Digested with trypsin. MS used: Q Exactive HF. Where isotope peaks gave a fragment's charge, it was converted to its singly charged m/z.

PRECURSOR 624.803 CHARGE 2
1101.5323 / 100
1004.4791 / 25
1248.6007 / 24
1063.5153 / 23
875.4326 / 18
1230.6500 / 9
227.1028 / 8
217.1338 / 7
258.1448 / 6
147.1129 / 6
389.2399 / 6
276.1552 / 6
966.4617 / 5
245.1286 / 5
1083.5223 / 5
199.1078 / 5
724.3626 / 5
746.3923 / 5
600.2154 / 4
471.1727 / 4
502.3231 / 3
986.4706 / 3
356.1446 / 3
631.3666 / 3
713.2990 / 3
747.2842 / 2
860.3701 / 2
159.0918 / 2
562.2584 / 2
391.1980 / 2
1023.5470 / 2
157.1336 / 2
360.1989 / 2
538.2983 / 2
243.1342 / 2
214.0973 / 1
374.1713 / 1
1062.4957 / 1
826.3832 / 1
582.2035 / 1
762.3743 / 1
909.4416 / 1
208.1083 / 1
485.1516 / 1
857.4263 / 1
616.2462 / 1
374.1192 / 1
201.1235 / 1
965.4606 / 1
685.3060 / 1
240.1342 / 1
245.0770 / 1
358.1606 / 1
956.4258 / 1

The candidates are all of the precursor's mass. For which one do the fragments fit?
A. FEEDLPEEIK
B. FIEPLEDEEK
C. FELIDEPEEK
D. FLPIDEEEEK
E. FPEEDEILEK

Answer E: FPEEDEILEK. The counts of b and y ions that match are 4 for A, 3 for B, 3 for C, 3 for D and 13 for E.

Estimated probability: 0.99
Assignments: 147.1129 y1, 276.1552 y2, 389.2399 y3, 502.3231 y4, 631.3666 y5, 746.3923 y6, 875.4326 y7, 1004.4791 y8, 1101.5323 y9, 245.1286 b2, 374.1713 b3, 747.2842 b6, 860.3701 b7, 258.1448 y2-H2O, 857.4263 y7-H2O, 986.4706 y8-H2O, 1083.5223 y9-H2O, 217.1338 a2, 1248.6007 precursor, 199.1078 int PE-CO, 227.1028 int PE, 243.1342 int EI, 245.0770 int ED, 356.1446 int PEE, 358.1606 int DEI, 374.1192 int EED, 471.1727 int PEED, 600.2154 int PEEDE, 713.2990 int PEEDEI